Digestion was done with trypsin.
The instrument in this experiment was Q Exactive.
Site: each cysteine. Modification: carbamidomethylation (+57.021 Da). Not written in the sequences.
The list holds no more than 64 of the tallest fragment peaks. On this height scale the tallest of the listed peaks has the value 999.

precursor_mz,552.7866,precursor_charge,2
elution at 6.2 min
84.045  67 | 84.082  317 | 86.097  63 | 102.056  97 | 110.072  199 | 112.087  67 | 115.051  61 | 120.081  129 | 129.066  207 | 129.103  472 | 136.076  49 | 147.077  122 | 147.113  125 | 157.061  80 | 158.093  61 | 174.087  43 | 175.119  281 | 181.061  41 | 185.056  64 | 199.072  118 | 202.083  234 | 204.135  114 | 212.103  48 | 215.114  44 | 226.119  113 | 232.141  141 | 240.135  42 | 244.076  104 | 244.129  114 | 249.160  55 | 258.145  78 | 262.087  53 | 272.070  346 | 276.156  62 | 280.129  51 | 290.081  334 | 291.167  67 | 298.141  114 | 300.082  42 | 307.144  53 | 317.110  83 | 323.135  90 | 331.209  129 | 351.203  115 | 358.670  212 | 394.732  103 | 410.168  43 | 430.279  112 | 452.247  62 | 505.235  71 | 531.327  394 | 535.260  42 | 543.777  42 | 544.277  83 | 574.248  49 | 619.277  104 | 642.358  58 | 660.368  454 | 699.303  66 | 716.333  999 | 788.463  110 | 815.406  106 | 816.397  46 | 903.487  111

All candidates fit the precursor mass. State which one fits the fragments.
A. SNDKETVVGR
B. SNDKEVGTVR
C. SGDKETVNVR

Best fit: A
How many b and y ions match? 13 for A, 10 for B and 1 for C.

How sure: 99%
Fragment assignments: [(84.045, "imm. E-18"), (84.082, "imm. K-17"), (102.056, "imm. E"), (112.087, "imm. R-17"), (158.093, "y1-17"), (174.087, "a2"), (175.119, "y1"), (185.056, "b2-17"), (202.083, "b2"), (215.114, "y2-17"), (232.141, "y2"), (300.082, "b3-17"), (317.110, "b3"), (331.209, "y3"), (394.732, "y7^2"), (430.279, "y4"), (452.247, "y8^2"), (531.327, "y5"), (543.777, "precursor-18^2"), (544.277, "precursor-17^2"), (574.248, "b5"), (642.358, "y6-18"), (660.368, "y6"), (788.463, "y7"), (903.487, "y8")]